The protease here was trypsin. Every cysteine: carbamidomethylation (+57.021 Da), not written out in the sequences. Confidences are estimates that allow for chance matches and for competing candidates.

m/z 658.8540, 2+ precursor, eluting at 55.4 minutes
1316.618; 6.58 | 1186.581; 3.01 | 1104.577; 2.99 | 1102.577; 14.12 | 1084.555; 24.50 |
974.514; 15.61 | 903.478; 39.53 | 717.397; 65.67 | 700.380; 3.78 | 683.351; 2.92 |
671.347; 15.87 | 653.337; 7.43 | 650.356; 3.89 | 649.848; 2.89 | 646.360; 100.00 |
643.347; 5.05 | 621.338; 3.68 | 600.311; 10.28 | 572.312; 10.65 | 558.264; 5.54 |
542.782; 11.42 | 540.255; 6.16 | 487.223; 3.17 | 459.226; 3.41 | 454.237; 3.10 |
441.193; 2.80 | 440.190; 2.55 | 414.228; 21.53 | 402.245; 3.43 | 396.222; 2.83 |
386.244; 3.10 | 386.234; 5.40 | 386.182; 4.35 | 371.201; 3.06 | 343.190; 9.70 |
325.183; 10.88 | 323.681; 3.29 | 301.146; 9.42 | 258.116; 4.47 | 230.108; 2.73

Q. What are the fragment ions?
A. 323.681 [y5++]; 325.183 [b3-H2O]; 343.190 [b3]; 386.182 [int. QAW]; 396.222 [b4-H2O]; 402.245 [y3]; 414.228 [b4]; 487.223 [int. TQAW]; 572.312 [a5]; 600.311 [b5]; 643.347 [a6]; 646.360 [y5]; 649.848 [precursor-H2O++]; 650.356 [precursor-NH3++]; 653.337 [b6-H2O]; 671.347 [b6]; 700.380 [y6-NH3]; 717.397 [y6]; 903.478 [y7]; 974.514 [y8]; 1102.577 [y9]; 1186.581 [y10-NH3]

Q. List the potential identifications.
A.
#1 LTQAWAPFINR | high, 99%

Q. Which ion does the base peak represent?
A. It is y5 at m/z 646.360: the last 5 residues (PFINR), charge 1+.

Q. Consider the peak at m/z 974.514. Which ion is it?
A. The peak at m/z 974.514 is assigned to y8, which represents the last 8 residues (AWAPFINR), charge 1+.